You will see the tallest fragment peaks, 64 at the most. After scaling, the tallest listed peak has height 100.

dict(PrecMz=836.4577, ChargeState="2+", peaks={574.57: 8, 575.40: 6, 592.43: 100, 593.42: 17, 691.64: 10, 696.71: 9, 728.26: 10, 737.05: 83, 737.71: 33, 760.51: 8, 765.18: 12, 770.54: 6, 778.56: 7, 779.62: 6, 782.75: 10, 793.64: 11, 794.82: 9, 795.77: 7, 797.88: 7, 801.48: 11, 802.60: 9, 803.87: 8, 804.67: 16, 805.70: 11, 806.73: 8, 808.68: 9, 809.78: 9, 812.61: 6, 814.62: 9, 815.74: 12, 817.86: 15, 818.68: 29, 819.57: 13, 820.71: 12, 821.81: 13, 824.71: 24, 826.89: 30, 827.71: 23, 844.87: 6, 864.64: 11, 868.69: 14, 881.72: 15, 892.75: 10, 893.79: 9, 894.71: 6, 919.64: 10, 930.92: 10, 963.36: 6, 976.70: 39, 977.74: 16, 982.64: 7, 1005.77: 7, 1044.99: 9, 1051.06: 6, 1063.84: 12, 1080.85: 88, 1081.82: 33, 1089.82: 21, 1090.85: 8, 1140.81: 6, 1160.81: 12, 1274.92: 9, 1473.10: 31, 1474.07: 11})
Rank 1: AKPTNALGDLVPFSNK
How sure: 99%
Chemical formula: C75H122N20O23; Mass error: +1.0 ppm; Intensity explained: 52%; Backbone bonds with an ion: 9 of 15; Protein's organism: Selaginella moellendorffii; Order not shown by the fragments: A1-K2, P3-T4, P12-K16
Ions assigned:
y5 592.43
y6 691.64
y7 804.67
y8 919.64
y9 976.70
y10 1089.82
y11 1160.81
y12 1274.92
y14 1473.10
y14++ 737.05
b7 696.71
b9 868.69
b11 1080.85
b11-NH3 1063.84
y5 iso1 593.42
y9 iso1 977.74
b11 iso1 1081.82
y10 iso1 1090.85
y14 iso1 1474.07

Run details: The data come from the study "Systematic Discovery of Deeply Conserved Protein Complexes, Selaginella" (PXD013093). The sample under study is from Selaginella moellendorffii. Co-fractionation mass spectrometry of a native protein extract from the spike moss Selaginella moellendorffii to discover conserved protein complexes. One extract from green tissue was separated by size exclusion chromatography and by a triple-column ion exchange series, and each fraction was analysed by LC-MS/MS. Experimental condition: run type: fraction series; material: green tissue; extract: native protein extract, size exclusion chromatography; fraction: SEC fraction 26. Protein cleavage by trypsin. Instrument used: Orbitrap Fusion Lumos. Fragment m/z values are accurate only to about 0.5.